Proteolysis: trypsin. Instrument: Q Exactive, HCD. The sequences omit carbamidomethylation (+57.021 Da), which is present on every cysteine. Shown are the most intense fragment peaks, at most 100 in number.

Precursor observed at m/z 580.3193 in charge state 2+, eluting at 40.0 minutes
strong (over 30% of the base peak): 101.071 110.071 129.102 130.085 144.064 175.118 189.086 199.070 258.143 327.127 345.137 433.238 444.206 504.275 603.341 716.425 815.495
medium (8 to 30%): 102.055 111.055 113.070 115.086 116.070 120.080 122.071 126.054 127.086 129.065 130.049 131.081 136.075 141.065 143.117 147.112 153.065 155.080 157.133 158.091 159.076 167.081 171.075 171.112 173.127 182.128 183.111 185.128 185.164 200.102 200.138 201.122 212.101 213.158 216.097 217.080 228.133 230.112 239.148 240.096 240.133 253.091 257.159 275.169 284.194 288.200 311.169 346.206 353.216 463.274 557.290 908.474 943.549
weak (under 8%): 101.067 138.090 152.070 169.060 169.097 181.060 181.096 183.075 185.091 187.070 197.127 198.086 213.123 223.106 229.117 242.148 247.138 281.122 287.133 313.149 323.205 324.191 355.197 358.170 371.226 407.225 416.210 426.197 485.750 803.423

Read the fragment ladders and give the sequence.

The 2+ precursor at m/z 580.3193 corresponds to a neutral mass of 1158.624 Da.

y ladder, read from the C-terminal end, beginning with water plus a proton (19.018):
y1 147.112: +128.094 = K
y2 275.169: +128.057 = Q
y3 346.206: +71.037 = A
y4 433.238: +87.032 = S
y5 504.275: +71.037 = A
y6 603.341: +99.066 = V
y7 716.425: +113.084 = L/I
y8 815.495: +99.070 = V
y9 943.549: +128.054 = Q
Remaining mass between the last y ion and MH+: 216.08 = a gap that may be D + T, or E + S (this step gives no order)

b ions: N-terminus first, starting mass one proton (1.007):
b2 217.080: +216.073 = a gap that may be D + T, or E + S (this step gives no order)
b3 345.137: +128.057 = Q
b4 444.206: +99.069 = V
b5 557.290: +113.084 = L/I

These steps get as far as (216.073 Da)QVLVASAQK, leaving the gaps open. L is written for L/I.

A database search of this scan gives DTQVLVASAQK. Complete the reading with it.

DT weighs 216.075, for the gap of 216.073.
Peptide mass: 1158.624 Da (calculated).

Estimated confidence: 0.99
Matched peaks: 101.071: imm Q, 129.102: y1-18, 130.085: y1-17, 147.112: y1, 189.086: a2, 199.070: b2-18, 212.101: internal ASA-18, 217.080: b2, 230.112: internal ASA, 257.159: y2-18, 258.143: y2-17, 275.169: y2, 284.194: internal LVA, 287.133: internal SAQ, 327.127: b3-18, 345.137: b3, 346.206: y3, 358.170: internal ASAQ, 371.226: internal LVAS, 416.210: y4-17, 426.197: b4-18, 433.238: y4, 444.206: b4, 463.274: y9-18^2, 504.275: y5, 557.290: b5, 603.341: y6, 716.425: y7, 815.495: y8, 943.549: y9